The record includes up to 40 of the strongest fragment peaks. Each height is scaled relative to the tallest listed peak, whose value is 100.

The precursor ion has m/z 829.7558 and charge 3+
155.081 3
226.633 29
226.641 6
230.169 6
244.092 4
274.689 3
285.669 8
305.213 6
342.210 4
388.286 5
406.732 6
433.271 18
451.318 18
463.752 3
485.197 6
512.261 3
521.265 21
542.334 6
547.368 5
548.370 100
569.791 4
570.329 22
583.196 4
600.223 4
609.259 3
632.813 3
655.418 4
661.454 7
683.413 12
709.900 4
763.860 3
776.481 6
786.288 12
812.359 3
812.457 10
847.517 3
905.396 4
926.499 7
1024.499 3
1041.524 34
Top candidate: (tmtpro)-QHLENDPGSNEDADIPK(tmtpro)
Confidence: 99%
Modifications: a TMTpro tag on the N-terminus and a TMTpro tag on K17 | Molecular formula: C93[13C]14H169N25[15N]4O38 | Calculated mass: 2486.2534 Da | Explained intensity: 81% | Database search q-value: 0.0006 | From protein: Thioredoxin-like protein 1 (Txnl1, Q8CDN6) | Protein positions: 105-121 | Protein's organism: Mus musculus
Identified fragments:
m/z 451.318: y1
m/z 548.370: y2
m/z 274.689: y2++
m/z 661.454: y3
m/z 776.481: y4
m/z 847.517: y5
m/z 433.271: b1
m/z 570.329: b2
m/z 285.669: b2++
m/z 683.413: b3
m/z 342.210: b3++
m/z 812.457: b4
m/z 406.732: b4++
m/z 926.499: b5
m/z 463.752: b5++
m/z 1041.524: b6
m/z 521.265: b6++
m/z 569.791: b7++
m/z 1024.499: b6-NH3
m/z 512.261: b6-H2O++
m/z 632.813: b9-H2O++
m/z 812.359: b12-NH3++
m/z 905.396: b14-NH3++
m/z 542.334: a2
m/z 655.418: a3
m/z 155.081: int. PG
m/z 244.092: int. EN
m/z 485.197: int. PGSNE
m/z 600.223: int. PGSNED
m/z 305.213: tag ion

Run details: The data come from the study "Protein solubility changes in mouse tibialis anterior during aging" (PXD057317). The sample comes from Mus musculus. Sample details: material: tibialis anterior muscle; fraction: 30. Cleaved with trypsin. The measurements used Orbitrap Exploris 480 as the mass spectrometer and HCD for fragmentation.